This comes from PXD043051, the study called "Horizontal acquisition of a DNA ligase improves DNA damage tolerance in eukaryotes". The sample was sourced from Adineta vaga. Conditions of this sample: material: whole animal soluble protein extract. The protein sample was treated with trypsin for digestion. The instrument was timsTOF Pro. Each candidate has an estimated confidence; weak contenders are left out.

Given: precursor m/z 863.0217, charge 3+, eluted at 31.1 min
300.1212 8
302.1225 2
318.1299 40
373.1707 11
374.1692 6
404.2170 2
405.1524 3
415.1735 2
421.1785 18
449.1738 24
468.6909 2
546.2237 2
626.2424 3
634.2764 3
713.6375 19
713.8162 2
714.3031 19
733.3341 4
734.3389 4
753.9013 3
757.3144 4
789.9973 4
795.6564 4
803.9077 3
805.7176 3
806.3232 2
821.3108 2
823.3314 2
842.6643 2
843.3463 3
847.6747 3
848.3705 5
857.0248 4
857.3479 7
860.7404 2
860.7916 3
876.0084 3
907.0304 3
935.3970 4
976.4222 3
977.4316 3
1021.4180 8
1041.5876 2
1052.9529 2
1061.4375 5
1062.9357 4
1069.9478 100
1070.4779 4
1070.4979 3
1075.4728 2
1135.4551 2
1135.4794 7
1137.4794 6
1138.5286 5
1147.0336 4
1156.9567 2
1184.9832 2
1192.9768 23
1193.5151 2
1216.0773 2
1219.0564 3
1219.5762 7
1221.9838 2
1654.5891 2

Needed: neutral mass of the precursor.
That works out to 2586.043 Da: (m/z − 1.00728) × 3.

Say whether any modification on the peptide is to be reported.
No reportable modification.

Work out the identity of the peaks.
1069.9478 -> y19^2, 318.1299 -> b3, 449.1738 -> b4, 1192.9768 -> y21^2, 421.1785 -> a4, 1021.4180 -> y18^2, 300.1212 -> b3-H2O, 857.3479 -> precursor-NH3^3, 848.3705 -> y7, 1061.4375 -> y19-NH3^2, 795.6564 -> y21^3, 757.3144 -> y20^3, 733.3341 -> y6, 857.0248 -> precursor-H2O^3, 935.3970 -> y16^2, 626.2424 -> b12-H2O^2, 977.4316 -> y8 M+1, 976.4222 -> y8, 634.2764 -> y5, 806.3232 -> b15^2, 546.2237 -> b5, 1135.4551 -> y20^2, 404.2170 -> y3, 1075.4728 -> y9, 1156.9567 -> b21^2

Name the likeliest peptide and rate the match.
* TTDMPGDNDNAHNEVQDVDDEQK, probability 99%